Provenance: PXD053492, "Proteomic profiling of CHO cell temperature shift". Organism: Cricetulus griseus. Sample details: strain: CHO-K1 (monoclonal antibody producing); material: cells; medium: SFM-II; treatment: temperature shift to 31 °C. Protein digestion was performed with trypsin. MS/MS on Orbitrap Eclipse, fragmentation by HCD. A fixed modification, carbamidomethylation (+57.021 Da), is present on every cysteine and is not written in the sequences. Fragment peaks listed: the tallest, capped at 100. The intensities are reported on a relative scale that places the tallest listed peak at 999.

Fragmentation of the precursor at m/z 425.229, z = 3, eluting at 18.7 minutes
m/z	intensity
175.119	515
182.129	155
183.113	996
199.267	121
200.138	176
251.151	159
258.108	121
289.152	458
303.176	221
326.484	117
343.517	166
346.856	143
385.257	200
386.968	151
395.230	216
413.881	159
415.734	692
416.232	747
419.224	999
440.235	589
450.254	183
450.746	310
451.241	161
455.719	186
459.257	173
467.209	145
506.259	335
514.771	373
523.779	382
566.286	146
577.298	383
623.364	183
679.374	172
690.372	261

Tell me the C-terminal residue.
Arginine (R).

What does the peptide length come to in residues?
Peptide length = 10 residues.

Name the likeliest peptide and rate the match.
1. QVEQVLHHQR, near certain

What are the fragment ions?
175.119: y1+; 303.176: y2+; 440.235: y3+; 577.298: y4+; 289.152: y4++; 690.372: y5+; 395.230: y6++; 459.257: y7++; 523.779: y8++; 450.746: y7-NH3++; 514.771: y8-H2O++; 566.286: b5-H2O+; 679.374: b6-H2O+; 200.138: a2+; 419.224: prec-H2O+++; 251.151: int(LH); 258.108: int(EQ)